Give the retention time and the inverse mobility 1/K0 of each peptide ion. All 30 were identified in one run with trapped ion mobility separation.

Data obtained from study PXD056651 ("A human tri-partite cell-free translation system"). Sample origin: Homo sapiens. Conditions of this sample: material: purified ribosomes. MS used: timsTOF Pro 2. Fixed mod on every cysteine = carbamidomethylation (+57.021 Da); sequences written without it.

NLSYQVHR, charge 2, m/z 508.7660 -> 1/K0 0.815, RT 20.2 min
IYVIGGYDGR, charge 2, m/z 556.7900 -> 1/K0 0.910, RT 55.4 min
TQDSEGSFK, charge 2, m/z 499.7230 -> 1/K0 0.798, RT 11.8 min
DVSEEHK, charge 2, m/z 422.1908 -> 1/K0 0.738, RT 3.6 min
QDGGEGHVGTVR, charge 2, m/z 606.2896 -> 1/K0 0.900, RT 10.1 min
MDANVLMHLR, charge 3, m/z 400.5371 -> 1/K0 0.738, RT 63.2 min
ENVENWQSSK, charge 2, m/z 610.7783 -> 1/K0 0.882, RT 23.6 min
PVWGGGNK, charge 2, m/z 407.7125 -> 1/K0 0.713, RT 20.6 min
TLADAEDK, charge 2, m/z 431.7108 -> 1/K0 0.757, RT 12.4 min
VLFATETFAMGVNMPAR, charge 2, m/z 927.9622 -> 1/K0 1.202, RT 95.9 min
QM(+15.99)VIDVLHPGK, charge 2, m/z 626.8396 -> 1/K0 0.964, RT 49.2 min
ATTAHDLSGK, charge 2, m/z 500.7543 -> 1/K0 0.806, RT 9.1 min
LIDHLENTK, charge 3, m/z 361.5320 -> 1/K0 0.729, RT 23.3 min
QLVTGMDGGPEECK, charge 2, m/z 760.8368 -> 1/K0 1.008, RT 40.4 min
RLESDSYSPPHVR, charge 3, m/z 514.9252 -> 1/K0 0.778, RT 26.2 min
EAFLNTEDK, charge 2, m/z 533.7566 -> 1/K0 0.871, RT 34.4 min
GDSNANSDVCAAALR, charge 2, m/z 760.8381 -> 1/K0 0.987, RT 33.8 min
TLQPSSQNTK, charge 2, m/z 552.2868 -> 1/K0 0.847, RT 11.0 min
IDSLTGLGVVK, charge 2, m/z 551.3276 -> 1/K0 0.883, RT 66.6 min
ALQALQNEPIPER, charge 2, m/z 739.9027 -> 1/K0 0.995, RT 56.0 min
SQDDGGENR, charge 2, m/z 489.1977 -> 1/K0 0.781, RT 0.8 min
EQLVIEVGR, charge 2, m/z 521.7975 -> 1/K0 0.852, RT 56.1 min
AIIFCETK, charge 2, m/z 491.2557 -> 1/K0 0.809, RT 46.8 min
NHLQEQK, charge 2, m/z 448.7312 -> 1/K0 0.763, RT 4.2 min
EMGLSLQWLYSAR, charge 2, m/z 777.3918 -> 1/K0 1.036, RT 102.3 min
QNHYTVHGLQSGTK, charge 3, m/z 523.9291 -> 1/K0 0.811, RT 16.0 min
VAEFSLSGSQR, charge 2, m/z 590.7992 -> 1/K0 0.894, RT 44.4 min
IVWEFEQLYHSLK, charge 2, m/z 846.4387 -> 1/K0 1.158, RT 91.7 min
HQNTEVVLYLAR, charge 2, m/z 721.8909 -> 1/K0 1.014, RT 57.3 min
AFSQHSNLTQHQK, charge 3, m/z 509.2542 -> 1/K0 0.769, RT 10.3 min